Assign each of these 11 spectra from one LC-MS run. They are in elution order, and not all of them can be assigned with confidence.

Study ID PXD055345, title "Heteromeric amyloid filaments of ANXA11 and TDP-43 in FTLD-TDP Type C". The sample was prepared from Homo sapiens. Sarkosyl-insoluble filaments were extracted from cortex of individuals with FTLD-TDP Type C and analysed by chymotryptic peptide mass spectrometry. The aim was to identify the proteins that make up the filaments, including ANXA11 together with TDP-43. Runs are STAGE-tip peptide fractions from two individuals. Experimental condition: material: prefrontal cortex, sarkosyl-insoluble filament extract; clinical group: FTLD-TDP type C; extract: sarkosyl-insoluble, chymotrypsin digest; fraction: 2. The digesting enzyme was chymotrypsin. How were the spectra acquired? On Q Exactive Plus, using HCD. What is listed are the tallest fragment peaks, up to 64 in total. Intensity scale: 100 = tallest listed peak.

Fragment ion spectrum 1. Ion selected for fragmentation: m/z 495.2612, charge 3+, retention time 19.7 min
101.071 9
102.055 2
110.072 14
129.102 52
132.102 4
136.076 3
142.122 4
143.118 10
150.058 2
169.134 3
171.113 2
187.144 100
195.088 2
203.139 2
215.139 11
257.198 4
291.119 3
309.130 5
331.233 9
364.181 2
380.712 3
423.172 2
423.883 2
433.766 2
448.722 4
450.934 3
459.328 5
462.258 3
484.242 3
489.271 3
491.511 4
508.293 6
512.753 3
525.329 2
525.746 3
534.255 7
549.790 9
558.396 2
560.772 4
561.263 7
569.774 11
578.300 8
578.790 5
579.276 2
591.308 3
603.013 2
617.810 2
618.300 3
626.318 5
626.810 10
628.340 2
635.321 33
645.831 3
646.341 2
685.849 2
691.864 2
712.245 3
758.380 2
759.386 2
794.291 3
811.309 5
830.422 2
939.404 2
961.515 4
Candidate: TINGHNC(cam)EVKKAL
Match probability: 99%
Fragment matches: 187.144 (a2) | 635.321 (y11^2) | 110.072 (imm(H)) | 215.139 (b2) | 626.810 (y11-NH3^2) | 331.233 (y3) | 549.790 (y9^2) | 578.300 (y10^2) | 626.318 (y11-H2O^2) | 459.328 (y4) | 309.130 (int NGH) | 961.515 (y8) | 257.198 (int KK) | 132.102 (y1) | 195.088 (int GH) | 691.864 (y12^2) | 102.055 (imm(E)) | 423.172 (int NGHN) | 203.139 (y2) | 558.396 (y5) | 423.883 (y11^3)

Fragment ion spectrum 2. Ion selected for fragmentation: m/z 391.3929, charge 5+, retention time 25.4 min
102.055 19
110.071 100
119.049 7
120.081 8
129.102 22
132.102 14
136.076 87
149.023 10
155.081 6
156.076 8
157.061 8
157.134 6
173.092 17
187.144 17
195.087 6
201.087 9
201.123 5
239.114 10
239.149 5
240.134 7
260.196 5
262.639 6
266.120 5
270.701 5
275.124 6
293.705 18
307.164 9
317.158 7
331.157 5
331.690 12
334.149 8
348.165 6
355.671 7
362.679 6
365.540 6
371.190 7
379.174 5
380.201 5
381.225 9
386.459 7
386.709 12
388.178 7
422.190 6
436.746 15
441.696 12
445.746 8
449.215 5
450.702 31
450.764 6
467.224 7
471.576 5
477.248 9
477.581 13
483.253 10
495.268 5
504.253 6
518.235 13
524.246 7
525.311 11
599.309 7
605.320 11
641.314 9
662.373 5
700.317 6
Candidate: AEFRHDSGYEVHHQKL
Match probability: 99%
Fragment matches: 110.071 (imm(H)) | 136.076 (imm(Y)) | 450.702 (b8^2) | 102.055 (imm(E)) | 173.092 (a2) | 436.746 (y7-H2O^2) | 132.102 (y1) | 331.690 (y5^2) | 441.696 (b8-H2O^2) | 525.311 (y4) | 381.225 (y6^2) | 641.314 (b5) | 201.087 (b2) | 120.081 (imm(F)) | 445.746 (y7^2) | 599.309 (y10^2) | 275.124 (int HH) | 422.190 (b7^2) | 504.253 (b4) | 662.373 (y5) | 260.196 (y2)

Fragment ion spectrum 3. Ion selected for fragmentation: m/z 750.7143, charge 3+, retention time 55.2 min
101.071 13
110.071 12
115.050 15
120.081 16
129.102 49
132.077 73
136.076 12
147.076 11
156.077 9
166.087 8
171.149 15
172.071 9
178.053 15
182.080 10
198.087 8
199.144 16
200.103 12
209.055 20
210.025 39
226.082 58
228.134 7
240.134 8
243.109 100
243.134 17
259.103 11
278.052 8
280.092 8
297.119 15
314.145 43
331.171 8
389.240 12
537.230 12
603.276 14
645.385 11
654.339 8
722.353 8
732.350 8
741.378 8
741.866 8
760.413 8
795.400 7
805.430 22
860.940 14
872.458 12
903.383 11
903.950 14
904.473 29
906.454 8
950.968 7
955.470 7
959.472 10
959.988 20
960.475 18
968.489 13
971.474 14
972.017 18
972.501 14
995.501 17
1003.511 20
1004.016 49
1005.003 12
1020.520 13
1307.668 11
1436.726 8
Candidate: NQAQSGNIQSTVM(ox)LDKQKEL picked at isotope +2
Match probability: 90%
Fragment matches: 243.109 (b2) | 226.082 (b2-NH3) | 1004.016 (y18^2 isotope) | 314.145 (b3) | 1003.511 (y18^2) | 243.134 (y2-H2O) | 297.119 (b3-NH3) | 903.950 (y16^2) | 101.071 (imm(Q)) | 1020.520 (y8) | 389.240 (y3) | 1307.668 (y11) | 259.103 (int SGN) | 645.385 (y5) | 959.472 (y17-NH3^2) | 760.413 (y6) | 654.339 (y11^2)

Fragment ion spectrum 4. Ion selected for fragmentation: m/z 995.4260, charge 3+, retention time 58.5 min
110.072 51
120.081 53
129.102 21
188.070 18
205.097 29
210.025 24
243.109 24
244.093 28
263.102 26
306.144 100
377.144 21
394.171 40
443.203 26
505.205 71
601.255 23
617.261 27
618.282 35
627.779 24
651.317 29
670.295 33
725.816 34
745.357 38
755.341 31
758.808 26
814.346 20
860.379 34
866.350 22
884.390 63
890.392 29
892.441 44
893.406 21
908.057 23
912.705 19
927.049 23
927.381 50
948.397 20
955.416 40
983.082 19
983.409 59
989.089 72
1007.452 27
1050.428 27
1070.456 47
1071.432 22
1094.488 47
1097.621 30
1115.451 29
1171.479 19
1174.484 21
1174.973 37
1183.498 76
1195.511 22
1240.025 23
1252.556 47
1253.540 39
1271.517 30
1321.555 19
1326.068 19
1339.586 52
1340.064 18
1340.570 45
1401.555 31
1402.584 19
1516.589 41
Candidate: FDNQIHEADTTEDQSGTSFDKSSHTW picked at isotope +1
Match probability: 99%
Fragment matches: 306.144 (y2) | 1183.498 (y21^2) | 989.089 (prec-H2O^3) | 505.205 (b4) | 884.390 (b7) | 120.081 (imm(F)) | 1339.586 (y12) | 110.072 (imm(H)) | 1252.556 (y11) | 1094.488 (y9) | 1070.456 (b9) | 1516.589 (b13) | 955.416 (b8) | 745.357 (y6) | 1174.973 (y21-NH3^2) | 618.282 (b5) | 725.816 (y13-NH3^2) | 860.379 (y7) | 670.295 (y12^2) | 755.341 (b6) | 205.097 (y1) | 244.093 (int DQ) | 1007.452 (y8) | 617.261 (y5) | 1050.428 (y19^2) | 263.102 (b2) | 443.203 (y3) | 758.808 (b13^2) | 243.109 (int NQ) | 627.779 (b11-H2O^2) | 1240.025 (y22^2) | 601.255 (b5-NH3) | 866.350 (b15^2) | 1195.511 (y10) | 377.144 (b3) | 1174.484 (y21-H2O^2) | 948.397 (y17-H2O^2) | 1321.555 (y12-H2O) | 1171.479 (b10)

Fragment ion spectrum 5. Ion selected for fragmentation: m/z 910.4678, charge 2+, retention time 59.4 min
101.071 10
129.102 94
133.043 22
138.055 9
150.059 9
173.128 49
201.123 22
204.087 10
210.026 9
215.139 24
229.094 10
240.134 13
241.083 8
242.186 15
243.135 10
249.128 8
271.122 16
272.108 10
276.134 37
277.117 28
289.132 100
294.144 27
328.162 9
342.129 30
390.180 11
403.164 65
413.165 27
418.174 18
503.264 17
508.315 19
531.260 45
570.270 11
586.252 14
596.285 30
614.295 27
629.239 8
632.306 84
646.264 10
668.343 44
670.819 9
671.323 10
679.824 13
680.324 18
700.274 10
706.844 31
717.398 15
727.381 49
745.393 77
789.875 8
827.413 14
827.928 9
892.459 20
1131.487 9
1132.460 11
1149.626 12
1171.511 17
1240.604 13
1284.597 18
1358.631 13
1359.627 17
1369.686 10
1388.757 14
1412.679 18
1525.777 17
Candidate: KLPPKSEVSSDEDIQF picked at isotope +1
Match probability: 85%
Fragment matches: 276.134 (y2-H2O) | 706.844 (b13^2) | 277.117 (y2-NH3) | 294.144 (y2) | 1412.679 (b13) | 1525.777 (b14) | 242.186 (b2) | 827.413 (b15^2) | 101.071 (imm(Q))

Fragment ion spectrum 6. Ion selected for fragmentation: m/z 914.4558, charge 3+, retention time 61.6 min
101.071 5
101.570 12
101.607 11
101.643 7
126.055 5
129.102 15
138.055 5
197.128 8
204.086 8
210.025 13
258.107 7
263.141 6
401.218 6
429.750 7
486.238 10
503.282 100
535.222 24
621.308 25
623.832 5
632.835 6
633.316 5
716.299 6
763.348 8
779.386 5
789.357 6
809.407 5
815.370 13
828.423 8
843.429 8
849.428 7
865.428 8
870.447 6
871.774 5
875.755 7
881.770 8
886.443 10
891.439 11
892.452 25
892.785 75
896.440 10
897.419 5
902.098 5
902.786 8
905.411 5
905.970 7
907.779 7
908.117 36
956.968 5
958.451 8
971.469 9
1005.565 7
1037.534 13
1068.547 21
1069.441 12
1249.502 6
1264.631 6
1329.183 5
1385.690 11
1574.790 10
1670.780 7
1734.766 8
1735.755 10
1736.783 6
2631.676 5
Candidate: EQWGKLTDC(cam)VVM(ox)RDPASKRSRGF picked at isotope +2
Match probability: 60%
Fragment matches: 503.282 (y9^2) | 892.785 (prec-CH4SO^3 isotope) | 908.117 (prec-NH3^3) | 892.452 (prec-CH4SO^3) | 891.439 (y15^2) | 1735.755 (b14 isotope) | 1734.766 (b14) | 843.429 (b7) | 958.451 (b8) | 1005.565 (y9) | 1670.780 (b14-CH4SO) | 907.779 (prec-H2O^3) | 258.107 (b2) | 101.071 (imm(Q))

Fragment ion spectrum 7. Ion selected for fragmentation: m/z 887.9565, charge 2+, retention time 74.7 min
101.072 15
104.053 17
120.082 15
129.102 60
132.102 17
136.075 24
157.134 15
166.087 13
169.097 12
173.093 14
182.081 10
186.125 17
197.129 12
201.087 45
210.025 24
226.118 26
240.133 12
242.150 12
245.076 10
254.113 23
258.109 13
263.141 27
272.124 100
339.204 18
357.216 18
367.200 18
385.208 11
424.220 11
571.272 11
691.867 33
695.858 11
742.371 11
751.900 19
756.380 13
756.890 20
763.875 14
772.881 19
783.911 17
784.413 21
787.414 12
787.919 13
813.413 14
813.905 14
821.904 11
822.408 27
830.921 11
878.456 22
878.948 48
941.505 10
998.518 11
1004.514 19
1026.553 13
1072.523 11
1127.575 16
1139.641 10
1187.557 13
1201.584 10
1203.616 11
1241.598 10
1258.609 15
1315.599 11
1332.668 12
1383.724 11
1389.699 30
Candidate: EAALGEAKKQLQDEML picked at isotope +1
Match probability: 99%
Fragment matches: 272.124 (b3) | 878.948 (prec-NH3^2) | 201.087 (b2) | 691.867 (b13^2) | 1389.699 (y12) | 822.408 (b15^2 isotope) | 263.141 (y2) | 254.113 (b3-H2O) | 878.456 (prec-H2O^2) | 1004.514 (y8) | 751.900 (y13^2) | 367.200 (b4-H2O) | 104.053 (imm(M)) | 132.102 (y1) | 101.072 (imm(Q)) | 173.093 (a2) | 787.919 (y14^2 isotope) | 756.380 (b14^2) | 258.109 (int GEA) | 1026.553 (b10) | 1332.668 (y11) | 787.414 (y14^2) | 242.150 (int QL) | 821.904 (b15^2) | 424.220 (b5-H2O) | 385.208 (b4) | 571.272 (b6) | 1139.641 (b11) | 245.076 (int DE)

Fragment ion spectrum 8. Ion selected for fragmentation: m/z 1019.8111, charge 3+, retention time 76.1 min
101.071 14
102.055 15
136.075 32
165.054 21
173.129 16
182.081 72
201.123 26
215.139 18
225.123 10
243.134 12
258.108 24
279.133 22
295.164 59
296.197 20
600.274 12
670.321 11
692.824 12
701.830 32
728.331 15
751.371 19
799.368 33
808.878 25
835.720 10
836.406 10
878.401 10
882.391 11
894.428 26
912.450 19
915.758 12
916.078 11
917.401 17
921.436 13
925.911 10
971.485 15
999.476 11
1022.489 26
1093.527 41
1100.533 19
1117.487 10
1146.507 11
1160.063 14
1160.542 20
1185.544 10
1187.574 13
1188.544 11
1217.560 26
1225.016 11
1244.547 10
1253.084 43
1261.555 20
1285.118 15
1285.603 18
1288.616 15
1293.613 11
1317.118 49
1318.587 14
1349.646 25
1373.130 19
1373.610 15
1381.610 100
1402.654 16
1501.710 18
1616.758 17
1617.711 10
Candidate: ISLSQGNRDESTNVDM(ox)SLAQRDAQELY picked at isotope +1
Match probability: 99%
Fragment matches: 1381.610 (b25^2) | 182.081 (y1) | 295.164 (y2) | 1317.118 (b24^2) | 1253.084 (b23^2) | 1093.527 (y9) | 701.830 (b13^2) | 136.075 (imm(Y)) | 1217.560 (b22^2) | 201.123 (b2) | 1022.489 (y8) | 894.428 (y7) | 808.878 (b15^2) | 258.108 (int QE) | 296.197 (b3-H2O) | 751.371 (b14^2) | 1100.533 (b10) | 1373.130 (b25-NH3^2) | 215.139 (int EL-CO) | 1501.710 (b14) | 1616.758 (b15) | 917.401 (b17-NH3^2) | 173.129 (a2) | 1402.654 (b13) | 1288.616 (b12) | 971.485 (b9) | 102.055 (imm(E)) | 101.071 (imm(Q)) | 1160.063 (b21^2) | 1187.574 (b11) | 692.824 (b13-H2O^2) | 243.134 (int EL) | 882.391 (b16^2) | 225.123 (int EL-H2O) | 925.911 (b17^2)

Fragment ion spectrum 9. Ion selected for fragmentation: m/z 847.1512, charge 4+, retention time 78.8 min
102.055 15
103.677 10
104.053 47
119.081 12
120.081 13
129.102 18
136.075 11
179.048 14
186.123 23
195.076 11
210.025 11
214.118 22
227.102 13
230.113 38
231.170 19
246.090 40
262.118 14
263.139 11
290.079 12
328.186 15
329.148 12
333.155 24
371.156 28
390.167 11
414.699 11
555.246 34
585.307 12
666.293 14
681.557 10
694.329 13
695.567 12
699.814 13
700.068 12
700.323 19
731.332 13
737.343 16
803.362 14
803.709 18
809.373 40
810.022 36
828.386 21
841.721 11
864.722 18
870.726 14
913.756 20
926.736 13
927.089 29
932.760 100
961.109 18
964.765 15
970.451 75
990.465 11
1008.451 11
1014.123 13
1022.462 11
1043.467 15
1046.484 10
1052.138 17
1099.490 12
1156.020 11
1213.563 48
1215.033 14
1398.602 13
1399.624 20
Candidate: TQVEKEC(cam)KEKEKPSYDTETDPSEGLMNVL picked at isotope +1
Match probability: 90%
Fragment matches: 932.760 (b24^3) | 970.451 (b25^3) | 1213.563 (b20^2) | 104.053 (imm(M)) | 809.373 (b20^3) | 246.090 (int MN) | 230.113 (b2) | 371.156 (int PSEG) | 186.123 (int NV-CO) | 214.118 (int NV) | 913.756 (b23^3) | 231.170 (y2) | 1052.138 (b27^3) | 737.343 (b18^3) | 102.055 (imm(E)) | 328.186 (y3-NH3) | 870.726 (b22^3) | 694.329 (b17^3) | 1398.602 (b24^2) | 1014.123 (b26^3) | 290.079 (int EC(cam)) | 136.075 (imm(Y)) | 1156.020 (b19^2) | 990.465 (b16^2) | 841.721 (b21^3)

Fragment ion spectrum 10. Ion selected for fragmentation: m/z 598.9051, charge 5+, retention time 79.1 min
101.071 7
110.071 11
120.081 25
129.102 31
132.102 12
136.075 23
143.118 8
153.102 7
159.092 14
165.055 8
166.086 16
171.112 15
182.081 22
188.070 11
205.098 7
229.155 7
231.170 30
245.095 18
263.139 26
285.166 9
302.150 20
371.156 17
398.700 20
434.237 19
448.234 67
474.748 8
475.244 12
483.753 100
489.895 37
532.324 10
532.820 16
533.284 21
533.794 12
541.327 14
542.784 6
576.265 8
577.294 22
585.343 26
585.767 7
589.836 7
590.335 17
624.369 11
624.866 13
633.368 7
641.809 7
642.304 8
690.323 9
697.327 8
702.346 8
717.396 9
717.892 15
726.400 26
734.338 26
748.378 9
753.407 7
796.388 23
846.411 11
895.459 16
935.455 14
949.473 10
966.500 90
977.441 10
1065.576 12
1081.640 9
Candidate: QGGAKRVIISAPSADAPM(ox)FVMGVNHEKY picked at isotope +1
Match probability: 75%
Runners-up: QGGAKRVIISAPSADAPMFVM(ox)GVNHEKY picked at isotope +1 (confidence 15%)
The peaks do not settle the modification site.
Fragment matches, taking the likeliest candidate: 489.895 (y12^3) | 734.338 (y12^2) | 726.400 (b15^2) | 120.081 (imm(F)) | 136.075 (imm(Y)) | 182.081 (y1) | 371.156 (int PSAD) | 532.820 (b11-NH3^2) | 717.892 (b15-NH3^2) | 541.327 (b11^2) | 624.866 (b13-NH3^2) | 624.369 (b13-H2O^2) | 846.411 (y7) | 110.071 (imm(H)) | 977.441 (y8) | 532.324 (b11-H2O^2) | 690.323 (y5) | 717.396 (b15-H2O^2) | 1081.640 (b11) | 702.346 (y12-CH4SO^2) | 633.368 (b13^2) | 753.407 (b16-NH3^2) | 101.071 (a1)

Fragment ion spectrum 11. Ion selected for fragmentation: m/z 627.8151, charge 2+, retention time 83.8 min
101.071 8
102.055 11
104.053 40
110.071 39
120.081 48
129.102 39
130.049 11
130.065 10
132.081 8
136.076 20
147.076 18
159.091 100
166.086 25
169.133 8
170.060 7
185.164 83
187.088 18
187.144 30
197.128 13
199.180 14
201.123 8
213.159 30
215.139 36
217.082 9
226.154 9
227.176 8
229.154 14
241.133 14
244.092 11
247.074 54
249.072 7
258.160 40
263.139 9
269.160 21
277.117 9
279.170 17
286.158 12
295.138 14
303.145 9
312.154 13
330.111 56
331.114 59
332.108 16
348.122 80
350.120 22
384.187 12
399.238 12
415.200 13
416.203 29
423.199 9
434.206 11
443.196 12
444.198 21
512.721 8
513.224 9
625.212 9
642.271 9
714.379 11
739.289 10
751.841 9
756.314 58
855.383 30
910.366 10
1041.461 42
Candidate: LVWVNEEDHL picked at isotope +1
Match probability: 99%
Fragment matches: 159.091 (imm(W)) | 185.164 (a2) | 756.314 (y6) | 1041.461 (y8) | 110.071 (imm(H)) | 855.383 (y7) | 213.159 (b2) | 269.160 (y2) | 399.238 (b3) | 384.187 (y3) | 102.055 (imm(E)) | 739.289 (y6-NH3) | 513.224 (y4) | 642.271 (y5) | 512.721 (y8-NH3^2)